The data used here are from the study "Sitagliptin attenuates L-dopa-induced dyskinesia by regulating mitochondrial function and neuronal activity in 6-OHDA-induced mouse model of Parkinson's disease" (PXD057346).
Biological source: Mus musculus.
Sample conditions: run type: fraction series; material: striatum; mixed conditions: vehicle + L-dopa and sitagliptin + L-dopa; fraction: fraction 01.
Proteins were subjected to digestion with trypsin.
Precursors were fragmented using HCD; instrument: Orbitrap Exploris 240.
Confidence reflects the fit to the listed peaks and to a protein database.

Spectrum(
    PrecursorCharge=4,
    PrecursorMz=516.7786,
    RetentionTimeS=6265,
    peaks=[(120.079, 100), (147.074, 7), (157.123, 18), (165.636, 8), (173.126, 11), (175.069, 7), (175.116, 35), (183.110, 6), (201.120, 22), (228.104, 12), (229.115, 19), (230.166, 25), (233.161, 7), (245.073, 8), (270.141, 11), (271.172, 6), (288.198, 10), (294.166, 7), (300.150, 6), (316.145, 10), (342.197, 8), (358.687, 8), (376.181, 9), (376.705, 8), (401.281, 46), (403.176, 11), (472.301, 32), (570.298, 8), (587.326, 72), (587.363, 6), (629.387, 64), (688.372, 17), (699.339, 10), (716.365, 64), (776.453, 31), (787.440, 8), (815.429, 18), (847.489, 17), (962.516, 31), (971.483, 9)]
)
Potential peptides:
* K(tmt)NDEVSSLDAFLDLIR, probability 0.95
* (tmt)-KNDEVSSLDAFLDLIR, probability 0.05
Modifications: a TMT 6/10/11-plex tag on K1; Precursor mass error: -12.0 ppm; Share of listed intensity explained: 91%; Backbone bonds with an ion: 11 of 15; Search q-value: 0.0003; Source protein: Excitatory amino acid transporter 2 (Slc1a2, P43006); Location: 158-173; Protein's organism: Mus musculus
Fragment assignments, taking the likeliest candidate: 175.12 [y1], 288.20 [y2], 401.28 [y3], 629.39 [y5], 776.45 [y6], 847.49 [y7], 962.52 [y8], 472.30 [b2], 587.33 [b3], 294.17 [b3(2+)], 716.37 [b4], 358.69 [b4(2+)], 815.43 [b5], 271.17 [y2-17], 570.30 [b3-17], 699.34 [b4-17], 971.48 [b7-18], 688.37 [a4], 787.44 [a5], 147.07 [internal-SS-28], 173.13 [internal-SL-28], 175.07 [internal-SS], 183.11 [internal-SL-18], 201.12 [internal-SL], 229.12 [internal-EV], 245.07 [internal-DE], 300.15 [internal-LDA], 316.15 [internal-EVS], 342.20 [internal-LDL], 376.18 [internal-FLD], 403.18 [internal-EVSS], 120.08 [imm(F)], 230.17 [cleaved tag]